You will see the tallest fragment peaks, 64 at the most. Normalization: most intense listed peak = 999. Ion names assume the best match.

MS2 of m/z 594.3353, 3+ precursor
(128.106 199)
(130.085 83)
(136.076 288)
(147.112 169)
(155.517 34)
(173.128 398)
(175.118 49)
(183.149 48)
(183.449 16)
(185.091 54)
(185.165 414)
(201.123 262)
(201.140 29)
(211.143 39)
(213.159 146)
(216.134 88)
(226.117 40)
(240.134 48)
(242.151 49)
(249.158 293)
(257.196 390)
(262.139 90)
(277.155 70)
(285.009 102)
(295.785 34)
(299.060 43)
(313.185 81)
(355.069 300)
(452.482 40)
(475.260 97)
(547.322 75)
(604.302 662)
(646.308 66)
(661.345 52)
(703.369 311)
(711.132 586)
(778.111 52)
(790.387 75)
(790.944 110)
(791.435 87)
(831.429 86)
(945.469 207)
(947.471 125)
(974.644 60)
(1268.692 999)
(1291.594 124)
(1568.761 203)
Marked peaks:
175.118 y(1) +R
475.260 y(4) +AQT
604.302 y(5) +E
703.369 y(6) +V
831.429 y(7) +Q
945.469 y(8) +N
1268.692 y(11) +PII
790.944 y(14) 2+ +PSK
201.123 b(2) +VT
173.128 a(2)
183.149 internal PI-CO
185.091 internal PS
211.143 internal PI
216.134 internal SK
313.185 internal PSK
Candidate: VTPSKPIINQVEAQTR
Certainty: 99%
Mods: none
Chemical formula: C77H133N23O25
Mass error: -0.1 ppm
Share of listed intensity explained: 44%
Cleavages seen: 8 of 15
From protein: RanBP2-type domain-containing protein (GSPATT00022106001, A0E0X1)
Position in protein: 600-615
Protein's organism: Paramecium tetraurelia
Order taken from the database: V1-T2, P3-K5, P6-I8, A13-T15

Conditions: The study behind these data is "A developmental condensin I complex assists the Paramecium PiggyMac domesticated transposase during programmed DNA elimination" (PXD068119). Sample from Paramecium tetraurelia. Digest: trypsin. Analysis was carried out on timsTOF Pro 2.